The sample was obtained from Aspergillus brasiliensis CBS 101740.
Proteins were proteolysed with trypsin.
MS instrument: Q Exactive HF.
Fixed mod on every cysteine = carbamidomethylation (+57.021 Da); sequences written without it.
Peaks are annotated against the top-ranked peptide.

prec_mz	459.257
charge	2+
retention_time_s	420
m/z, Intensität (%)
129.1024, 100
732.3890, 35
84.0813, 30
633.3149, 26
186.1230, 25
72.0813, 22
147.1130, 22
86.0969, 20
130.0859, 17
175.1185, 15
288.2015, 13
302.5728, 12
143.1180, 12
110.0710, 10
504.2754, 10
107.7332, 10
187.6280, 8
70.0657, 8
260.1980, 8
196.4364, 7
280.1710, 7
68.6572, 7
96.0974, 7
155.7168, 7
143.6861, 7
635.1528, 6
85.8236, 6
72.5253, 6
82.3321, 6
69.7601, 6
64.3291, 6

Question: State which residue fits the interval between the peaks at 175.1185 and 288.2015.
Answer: Observed difference: 113.0830. Matching residue: leucine or isoleucine (L/I). Residue mass: 113.0841.

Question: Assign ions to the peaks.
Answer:
mz,ion
175.1185,y1
288.2015,y2
504.2754,y4
633.3149,y5
732.3890,y6
186.1230,b2
72.0813,imm. V
84.0813,imm. K-NH3
86.0969,imm. L/I

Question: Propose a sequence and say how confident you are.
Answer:
1. GKVESELR: firm